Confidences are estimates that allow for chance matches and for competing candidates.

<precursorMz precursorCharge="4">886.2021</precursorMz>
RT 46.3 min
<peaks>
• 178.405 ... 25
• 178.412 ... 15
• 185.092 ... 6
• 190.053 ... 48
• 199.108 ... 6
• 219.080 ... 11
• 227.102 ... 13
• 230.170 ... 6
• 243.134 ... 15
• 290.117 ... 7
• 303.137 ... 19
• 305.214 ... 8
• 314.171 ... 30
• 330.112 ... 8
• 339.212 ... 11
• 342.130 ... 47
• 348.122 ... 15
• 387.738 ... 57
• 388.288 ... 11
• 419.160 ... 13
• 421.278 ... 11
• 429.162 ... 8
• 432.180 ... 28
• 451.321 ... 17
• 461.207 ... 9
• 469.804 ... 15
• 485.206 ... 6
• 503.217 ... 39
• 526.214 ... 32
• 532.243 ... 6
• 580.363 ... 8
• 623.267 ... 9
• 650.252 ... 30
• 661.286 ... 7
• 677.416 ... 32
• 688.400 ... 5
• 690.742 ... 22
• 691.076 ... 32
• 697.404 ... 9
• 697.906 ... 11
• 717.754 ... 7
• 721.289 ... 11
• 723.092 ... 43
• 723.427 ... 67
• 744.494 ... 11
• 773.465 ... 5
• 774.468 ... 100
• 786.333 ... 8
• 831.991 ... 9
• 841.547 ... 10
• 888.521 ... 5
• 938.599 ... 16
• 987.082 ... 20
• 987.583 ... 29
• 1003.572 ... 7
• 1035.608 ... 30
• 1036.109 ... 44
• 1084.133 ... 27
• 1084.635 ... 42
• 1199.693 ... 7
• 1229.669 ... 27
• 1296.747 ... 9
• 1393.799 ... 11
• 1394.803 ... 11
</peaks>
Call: [Acetyl]-M[Oxidation]LEAM[Oxidation]AEPSPEDPPPTLK[TMTpro]PETQPPEK[TMTpro]
ID confidence: secure
Mods: acetylation on the N-terminus, oxidation on M1, oxidation on M5, a TMTpro tag on K18 and a TMTpro tag on K26 | Formula: C143[13C]14H251N31[15N]4O52S2 | Calculated monoisotopic mass: 3540.7865 Da | Precursor error: -2.0 ppm | Share of listed intensity explained: 85% | Cleavages seen: 15 of 25 | From protein: PHD finger protein 23 (PHF23, Q9BUL5) | Protein's organism: Homo sapiens
Peaks accounted for: 774.468 -> y4, 723.427 -> y14+++ iso1, 387.738 -> y4++, 190.053 -> b1, 342.130 -> int(PED), 1036.109 -> y13++ iso1, 723.092 -> y14+++, 1084.635 -> y14++ iso1, 503.217 -> b4, 691.076 -> y13+++ iso1, 677.416 -> y3, 526.214 -> int(PSPED), 314.171 -> int(LEA), 650.252 -> b5, 1035.608 -> y13++, 987.583 -> y12++ iso1, 432.180 -> b3, 1084.133 -> y14++, 1229.669 -> y8, 690.742 -> y13+++, 987.082 -> y12++, 303.137 -> b2, 451.321 -> y1, 938.599 -> int(PPPTLK[TMTpro]), 348.122 -> int(EAM[Oxidation]), 243.134 -> int(LE), 227.102 -> int(EP), 419.160 -> int(EAM[Oxidation]A), 339.212 -> y3++, 219.080 -> int(AM[Oxidation]), 744.494 -> int(PTLK[TMTpro]), 721.289 -> b6, 841.547 -> int(PPTLK[TMTpro]), 461.207 -> int(LEAM[Oxidation]), 623.267 -> int(PSPEDP), 429.162 -> int(SPED), 786.333 -> b7-CH4SO, 330.112 -> int(EAM[Oxidation]-H2O), 305.214 -> whole tag, 580.363 -> y2, 1003.572 -> y6, 290.117 -> int(AM[Oxidation]A), 199.108 -> int(PT), 485.206 -> b4-H2O, 185.092 -> int(PS)

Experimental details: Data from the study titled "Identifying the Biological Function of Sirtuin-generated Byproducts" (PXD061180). The sample originates from Homo sapiens. Experimental condition: strain: HCT116; material: cell lysate; extract: soluble fraction after 48-58 °C heat gradient; multiplexed treatments: water control, O-acetyl-ADP-ribose, ADP-ribose, nicotinamide, NAD, AMP (1 mM each). Protein digestion was performed with trypsin. Tandem mass spectra were obtained on Orbitrap Fusion Lumos by means of HCD fragmentation.